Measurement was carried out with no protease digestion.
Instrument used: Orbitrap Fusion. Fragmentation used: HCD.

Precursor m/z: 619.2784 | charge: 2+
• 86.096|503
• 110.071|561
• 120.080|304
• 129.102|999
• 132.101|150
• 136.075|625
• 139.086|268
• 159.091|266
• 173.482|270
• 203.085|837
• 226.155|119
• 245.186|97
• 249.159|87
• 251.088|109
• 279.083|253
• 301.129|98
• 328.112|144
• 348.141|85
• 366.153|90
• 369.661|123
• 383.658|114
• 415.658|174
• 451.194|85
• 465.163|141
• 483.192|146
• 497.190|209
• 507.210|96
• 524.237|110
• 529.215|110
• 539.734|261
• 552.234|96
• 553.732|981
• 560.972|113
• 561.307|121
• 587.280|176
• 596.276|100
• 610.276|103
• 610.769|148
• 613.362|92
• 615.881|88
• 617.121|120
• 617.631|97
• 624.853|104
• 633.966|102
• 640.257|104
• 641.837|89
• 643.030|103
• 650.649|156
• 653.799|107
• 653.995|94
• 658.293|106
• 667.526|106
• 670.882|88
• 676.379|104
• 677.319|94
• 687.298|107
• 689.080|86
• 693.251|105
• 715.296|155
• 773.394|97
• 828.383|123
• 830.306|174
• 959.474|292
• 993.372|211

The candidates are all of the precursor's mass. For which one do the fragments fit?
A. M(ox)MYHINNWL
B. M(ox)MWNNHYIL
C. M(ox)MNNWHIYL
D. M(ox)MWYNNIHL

Best fit: B
Match counts for b and y ions: 4 for A, 12 for B, 7 for C and 6 for D.

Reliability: high, 85%
Other candidates: MM(ox)WNNHYIL [very low, 15%]
Assigned peaks for the leading candidate: 86.096 [imm. L/I]; 110.071 [imm. H]; 132.101 [y1]; 136.075 [imm. Y]; 159.091 [imm. W]; 245.186 [y2]; 251.088 [a2]; 279.083 [b2]; 301.129 [internal-WN]; 366.153 [internal-NNH]; 415.658 [b6^2]; 465.163 [b3]; 497.190 [b7^2]; 529.215 [internal-NNHY]; 552.234 [internal-WNNH]; 553.732 [b8^2]; 587.280 [parent-64^2]; 610.276 [parent-18^2]; 610.769 [parent-17^2]; 693.251 [b5]; 773.394 [y6]; 830.306 [b6]; 959.474 [y7]; 993.372 [b7]